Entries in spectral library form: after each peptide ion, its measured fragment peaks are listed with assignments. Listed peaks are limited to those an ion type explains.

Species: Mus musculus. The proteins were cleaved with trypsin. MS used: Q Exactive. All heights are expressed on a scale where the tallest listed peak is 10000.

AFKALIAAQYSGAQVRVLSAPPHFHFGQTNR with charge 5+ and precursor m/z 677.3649
productMz 271.14; intensity 427; ann internal AAQ
productMz 358.23; intensity 756; ann b7²⁺
productMz 393.75; intensity 782; ann b8²⁺
productMz 418.24; intensity 860; ann b4
productMz 426.31; intensity 422; ann internal KALI
productMz 430.21; intensity 639; ann y7²⁺
productMz 503.74; intensity 489; ann y8²⁺
productMz 531.33; intensity 1861; ann b5
productMz 572.27; intensity 521; ann y9²⁺
productMz 575.29; intensity 1458; ann y5
productMz 620.80; intensity 666; ann y10²⁺
productMz 644.41; intensity 2416; ann b6
productMz 669.32; intensity 4352; ann y11²⁺
productMz 697.69; intensity 594; ann y18³⁺
productMz 715.45; intensity 4039; ann b7
productMz 721.38; intensity 446; ann y19³⁺
productMz 721.72; intensity 872; ann y19³⁺+i
productMz 722.35; intensity 2244; ann y6
productMz 740.39; intensity 4846; ann y20³⁺
productMz 748.36; intensity 558; ann y13²⁺
productMz 748.87; intensity 752; ann y13²⁺+i
productMz 769.40; intensity 10000; ann y21³⁺
productMz 823.75; intensity 8705; ann y22³⁺
productMz 859.41; intensity 3148; ann y7
productMz 866.44; intensity 1654; ann y23³⁺
productMz 914.54; intensity 1986; ann b9
productMz 1006.48; intensity 1785; ann y8
productMz 1143.55; intensity 599; ann y9
productMz 1240.59; intensity 1210; ann y10
Estimated confidence: confident, 99%